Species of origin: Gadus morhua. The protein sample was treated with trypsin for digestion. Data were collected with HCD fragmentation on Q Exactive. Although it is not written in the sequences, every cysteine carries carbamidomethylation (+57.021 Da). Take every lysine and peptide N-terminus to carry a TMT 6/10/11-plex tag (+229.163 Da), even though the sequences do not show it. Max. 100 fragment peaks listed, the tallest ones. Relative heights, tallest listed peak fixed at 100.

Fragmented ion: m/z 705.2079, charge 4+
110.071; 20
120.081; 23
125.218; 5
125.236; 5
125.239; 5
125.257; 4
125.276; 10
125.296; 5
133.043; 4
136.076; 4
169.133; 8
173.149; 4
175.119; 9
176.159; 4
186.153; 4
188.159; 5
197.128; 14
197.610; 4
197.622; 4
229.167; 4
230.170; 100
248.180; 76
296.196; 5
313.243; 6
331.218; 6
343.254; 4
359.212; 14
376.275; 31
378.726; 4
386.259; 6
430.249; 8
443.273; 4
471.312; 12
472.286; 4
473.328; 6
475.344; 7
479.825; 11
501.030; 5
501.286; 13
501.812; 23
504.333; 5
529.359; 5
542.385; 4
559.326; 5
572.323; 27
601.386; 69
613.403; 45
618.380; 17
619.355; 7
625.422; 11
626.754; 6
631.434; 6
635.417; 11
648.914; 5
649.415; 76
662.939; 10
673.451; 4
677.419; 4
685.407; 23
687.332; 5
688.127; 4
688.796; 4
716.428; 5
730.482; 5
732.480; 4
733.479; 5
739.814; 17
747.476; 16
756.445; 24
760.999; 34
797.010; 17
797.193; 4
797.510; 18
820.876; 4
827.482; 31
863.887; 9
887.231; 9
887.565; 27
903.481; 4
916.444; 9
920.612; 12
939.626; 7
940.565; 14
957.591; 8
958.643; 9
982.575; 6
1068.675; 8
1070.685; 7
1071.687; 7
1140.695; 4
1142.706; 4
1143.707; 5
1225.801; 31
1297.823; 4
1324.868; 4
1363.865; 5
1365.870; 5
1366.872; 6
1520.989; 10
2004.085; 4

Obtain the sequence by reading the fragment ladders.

With m/z 705.2079 and charge 4+, the precursor has a neutral mass of 2816.802 Da.

In the y series, reading runs from the C-terminus and begins at water plus a proton (19.018):
y1 376.275: +357.257 = K(+229.16)
y2 504.333: +128.058 = Q
y3 601.386: +97.053 = P
y4 958.643: +357.257 = K(+229.16)
y ion 1225.801: +267.158 = unidentified residues
y ion 1324.868: +99.067 = V
y ion 1520.989: +196.121 = maybe P + V; order not shown
End of the y ladder to MH+: 1296.82 = unidentified residues

Stepping through the b ions from the N-terminus, beginning from a proton (1.007):
b1 359.212: +358.205 = E with the terminal +229.16
b2 430.249: +71.037 = A
b3 501.286: +71.037 = A
b4 572.323: +71.037 = A
b5 685.407: +113.084 = L/I
b6 756.445: +71.038 = A
b7 827.482: +71.037 = A
b8 940.565: +113.083 = L/I
b9 1297.823: +357.258 = K(+229.16)

Reading, N- to C-terminus: EAAALAALK[196.121 Da]V[267.158 Da]KPQK (unresolved stretches are given as masses). Each L may be isoleucine.

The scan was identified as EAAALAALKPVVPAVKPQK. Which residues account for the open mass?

- PV: calculated 196.121, observed 196.121
- PAV: calculated 267.158, observed 267.158
Whole peptide: calculated 2816.803 Da, measured 2816.802.

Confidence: confident
Peak assignments: 230.17 [whole tag]; 649.42 [b9++]; 601.39 [y3+]; 613.40 [y7++]; 761.00 [y10++]; 1225.80 [y7+]; 376.28 [y1+]; 827.48 [b7+]; 572.32 [b4+]; 756.45 [b6+]; 685.41 [b5+]; 797.51 [b12++ isotope]; 739.81 [b16+++]; 797.01 [b12++]; 747.48 [b11++]; 359.21 [b1+]; 940.57 [b8+]; 197.13 [PV internal]; 501.29 [b3+]; 471.31 [y4-NH3++]; 625.42 [PAVK internal]; 479.83 [y4++]; 662.94 [y8++]; 1520.99 [y10+]; 958.64 [y4+]; 430.25 [b2+]; 169.13 [PV-CO internal]; 939.63 [y11++]; 626.75 [y11+++]; 331.22 [a1+]; 296.20 [PVV internal]; 529.36 [y5++]; 504.33 [y2+]; 542.39 [ALK internal]; 688.13 [y13+++]; 1324.87 [y8+]; 1297.82 [b9+]